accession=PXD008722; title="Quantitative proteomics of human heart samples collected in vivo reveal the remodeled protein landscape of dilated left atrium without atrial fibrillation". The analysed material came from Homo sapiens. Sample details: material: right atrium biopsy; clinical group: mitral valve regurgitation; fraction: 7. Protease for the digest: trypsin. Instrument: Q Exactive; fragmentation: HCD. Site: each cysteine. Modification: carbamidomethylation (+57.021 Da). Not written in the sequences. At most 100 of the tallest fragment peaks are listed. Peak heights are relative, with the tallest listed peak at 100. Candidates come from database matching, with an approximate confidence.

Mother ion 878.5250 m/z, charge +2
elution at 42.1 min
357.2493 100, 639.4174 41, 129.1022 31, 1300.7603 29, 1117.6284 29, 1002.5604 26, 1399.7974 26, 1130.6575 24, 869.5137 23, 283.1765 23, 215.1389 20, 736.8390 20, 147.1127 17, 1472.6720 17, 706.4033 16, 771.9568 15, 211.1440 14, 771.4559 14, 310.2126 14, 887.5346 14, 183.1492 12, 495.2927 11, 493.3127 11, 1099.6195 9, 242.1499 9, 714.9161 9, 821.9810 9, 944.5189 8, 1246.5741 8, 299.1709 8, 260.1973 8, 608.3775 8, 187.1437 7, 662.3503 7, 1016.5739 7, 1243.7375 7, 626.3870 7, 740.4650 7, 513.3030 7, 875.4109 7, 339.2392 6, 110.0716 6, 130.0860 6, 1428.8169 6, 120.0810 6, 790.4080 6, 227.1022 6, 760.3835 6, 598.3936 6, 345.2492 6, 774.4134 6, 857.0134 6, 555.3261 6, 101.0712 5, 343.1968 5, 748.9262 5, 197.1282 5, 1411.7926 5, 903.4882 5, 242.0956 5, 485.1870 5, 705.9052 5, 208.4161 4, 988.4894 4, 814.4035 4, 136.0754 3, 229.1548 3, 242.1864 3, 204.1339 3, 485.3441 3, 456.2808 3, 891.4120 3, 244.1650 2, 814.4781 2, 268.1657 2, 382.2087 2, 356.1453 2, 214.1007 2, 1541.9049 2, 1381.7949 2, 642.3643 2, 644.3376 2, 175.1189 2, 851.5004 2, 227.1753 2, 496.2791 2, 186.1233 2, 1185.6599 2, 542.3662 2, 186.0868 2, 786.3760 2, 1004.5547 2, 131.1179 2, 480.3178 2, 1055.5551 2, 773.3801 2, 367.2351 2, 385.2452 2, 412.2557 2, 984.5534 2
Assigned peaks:
- 147.1127: y1 +K
- 260.1973: y2 +L
- 357.2493: y3 +P
- 485.3441: y4 +K
- 542.3662: y5 +G
- 639.4174: y6 +P
- 740.4650: y7 +T
- 887.5346: y8 +F
- 1002.5604: y9 +D
- 1130.6575: y10 +K
- 1243.7375: y11 +L
- 1300.7603: y12 +G
- 1428.8169: y13 +Q
- 714.9161: y13²⁺
- 1541.9049: y14 +I
- 771.4559: y14²⁺
- 821.9810: y15²⁺ +T
- 215.1389: b2 +LT
- 456.2808: b4 +IQ
- 513.3030: b5 +G
- 626.3870: b6 +L
- 869.5137: b8 +KD
- 1016.5739: b9 +F
- 1117.6284: b10 +T
- 1399.7974: b13 +PGK
- 748.9262: b14²⁺ +P
- 129.1022: y1-H2O
- 130.0860: y1-NH3
- 242.1864: y2-H2O
- 339.2392: y3-H2O
- 984.5534: y9-H2O
- 1411.7926: y13-NH3
- 705.9052: y13-H2O²⁺
- 706.4033: y13-NH3²⁺
- 197.1282: b2-H2O
- 310.2126: b3-H2O
- 495.2927: b5-H2O
- 496.2791: b5-NH3
- 608.3775: b6-H2O
- 851.5004: b8-H2O
- 1099.6195: b10-H2O
- 1381.7949: b13-H2O
- 187.1437: a2
- 598.3936: a6
- 183.1492: internal PL-CO
- 186.0868: internal QG
- 186.1233: internal GK
- 211.1440: internal PL
- 242.1499: internal IQ
- 283.1765: internal PGK
- 299.1709: internal IQG
- 343.1968: internal TIQ
- 412.2557: internal IQGL
- 493.3127: internal PGKPL
- 101.0712: imm Q
- 120.0810: imm F
- 771.9568: y14²⁺ iso1
Putative IDs:
1) LTIQGLKDFTPGKPLK [99%]
PTMs: none
Chemical formula: C82H138N20O22
Calculated monoisotopic mass: 1755.0295 Da
Precursor mass error: +3.4 ppm
Backbone bonds with an ion: 15 of 15
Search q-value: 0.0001
Neutral mass: 1755.035 Da